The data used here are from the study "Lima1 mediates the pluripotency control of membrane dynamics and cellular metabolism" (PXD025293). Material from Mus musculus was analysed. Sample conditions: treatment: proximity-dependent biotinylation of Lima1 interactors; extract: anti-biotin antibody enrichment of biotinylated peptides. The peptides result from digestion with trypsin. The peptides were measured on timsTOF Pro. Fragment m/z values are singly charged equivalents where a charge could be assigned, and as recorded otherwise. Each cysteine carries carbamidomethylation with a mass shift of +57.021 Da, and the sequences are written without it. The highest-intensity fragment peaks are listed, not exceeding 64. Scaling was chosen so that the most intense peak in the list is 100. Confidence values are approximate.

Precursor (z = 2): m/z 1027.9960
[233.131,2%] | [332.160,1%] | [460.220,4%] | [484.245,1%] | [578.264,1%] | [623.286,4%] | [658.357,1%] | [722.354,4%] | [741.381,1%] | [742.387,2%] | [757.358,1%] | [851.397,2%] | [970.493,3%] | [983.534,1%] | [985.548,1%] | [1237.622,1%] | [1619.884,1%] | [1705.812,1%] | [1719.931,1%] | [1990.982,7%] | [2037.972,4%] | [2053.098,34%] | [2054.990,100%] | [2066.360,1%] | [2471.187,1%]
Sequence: M(ox)LAQYVESFTQGSIEAHK
Est. probability: 90%
Other possibilities: none in contention
PTMs: oxidation on M1
Calculated monoisotopic mass: 2053.9779 Da
Bonds covered: 8 of 17
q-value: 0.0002
Precursor neutral mass: 2053.977 Da
Assigned peaks:
ion	m/z
y4	484.245
y7 +GSI	741.381
y9 +TQ	970.493
b3 +M(ox)LA	332.160
b4 +Q	460.220
b5 +Y	623.286
b6 +V	722.354
b7 +E	851.397
y15-H2O	1705.812
b6-CH4SO	658.357
a2	233.131